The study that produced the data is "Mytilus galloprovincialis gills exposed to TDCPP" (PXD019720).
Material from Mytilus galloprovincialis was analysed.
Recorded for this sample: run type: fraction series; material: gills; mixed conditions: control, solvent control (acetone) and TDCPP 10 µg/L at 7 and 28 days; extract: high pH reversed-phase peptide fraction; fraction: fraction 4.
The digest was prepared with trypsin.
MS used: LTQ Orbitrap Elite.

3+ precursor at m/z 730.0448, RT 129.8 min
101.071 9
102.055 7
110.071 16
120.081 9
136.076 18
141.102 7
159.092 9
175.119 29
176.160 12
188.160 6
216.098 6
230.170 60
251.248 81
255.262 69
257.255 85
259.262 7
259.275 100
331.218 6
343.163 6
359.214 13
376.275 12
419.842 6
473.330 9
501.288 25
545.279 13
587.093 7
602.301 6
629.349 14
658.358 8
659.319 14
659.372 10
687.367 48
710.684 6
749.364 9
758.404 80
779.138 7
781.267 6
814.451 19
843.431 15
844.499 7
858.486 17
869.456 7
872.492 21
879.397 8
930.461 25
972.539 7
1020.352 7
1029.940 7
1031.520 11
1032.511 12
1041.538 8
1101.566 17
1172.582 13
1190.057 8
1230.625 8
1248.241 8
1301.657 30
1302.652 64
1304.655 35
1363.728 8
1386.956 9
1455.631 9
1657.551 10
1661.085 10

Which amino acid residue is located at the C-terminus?
Residue: arginine (R).

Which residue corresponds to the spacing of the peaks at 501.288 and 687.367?
That is a gap of 186.079, so it matches tryptophan (W) (residue mass 186.079).

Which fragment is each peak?
175.119 = y1; 843.431 = y8; 930.461 = y9; 1031.520 = y10; 659.319 = y13^2+; 359.214 = b1; 501.288 = b3; 687.367 = b4; 758.404 = b5; 972.539 = b7; 331.218 = a1; 659.372 = a4; 101.071 = imm Q; 102.055 = imm E; 159.092 = imm W; 230.170 = cleaved tag

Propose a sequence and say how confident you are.
(+229.16)-EAAWAITNATSGGSPEQIR, almost certain
Likely co-fragmented peptide: (+229.16)-ENEGPLTAMLR [z=2] - 602.301 = b3; 858.486 = y8; 869.456 = b6; 1041.538 = b8; 1101.566 = y10; 1172.582 = b9